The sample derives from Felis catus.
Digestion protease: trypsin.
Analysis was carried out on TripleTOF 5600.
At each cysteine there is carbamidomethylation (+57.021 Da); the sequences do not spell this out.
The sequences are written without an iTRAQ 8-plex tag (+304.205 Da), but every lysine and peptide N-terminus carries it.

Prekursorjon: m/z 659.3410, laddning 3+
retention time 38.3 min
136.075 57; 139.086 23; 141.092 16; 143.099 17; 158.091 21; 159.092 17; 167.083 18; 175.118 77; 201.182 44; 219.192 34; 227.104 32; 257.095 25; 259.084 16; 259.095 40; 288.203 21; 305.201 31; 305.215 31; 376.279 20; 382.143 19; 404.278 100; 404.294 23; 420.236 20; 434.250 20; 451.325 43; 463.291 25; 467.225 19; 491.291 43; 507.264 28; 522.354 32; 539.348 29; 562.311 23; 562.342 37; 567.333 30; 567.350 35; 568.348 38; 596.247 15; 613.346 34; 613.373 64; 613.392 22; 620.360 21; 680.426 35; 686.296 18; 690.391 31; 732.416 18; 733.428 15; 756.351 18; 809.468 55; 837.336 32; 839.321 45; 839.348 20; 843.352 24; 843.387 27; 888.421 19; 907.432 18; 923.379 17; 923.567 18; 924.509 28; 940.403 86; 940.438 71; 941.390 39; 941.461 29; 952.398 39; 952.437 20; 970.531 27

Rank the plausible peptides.
1. VYLENLPSASMYER	near certain

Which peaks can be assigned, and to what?
y1 at 175.12; y3 at 467.23; y7 at 843.35; y8 at 940.40; b1 at 404.28; b2 at 567.35; b3 at 680.43; b4 at 809.47; y1-NH3 at 158.09; y8-NH3 at 923.38; a1 at 376.28; a2 at 539.35; internal SMY at 382.14; immonium Y at 136.08

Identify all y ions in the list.
y1, y3, y7 and y8.

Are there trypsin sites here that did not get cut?
None were missed.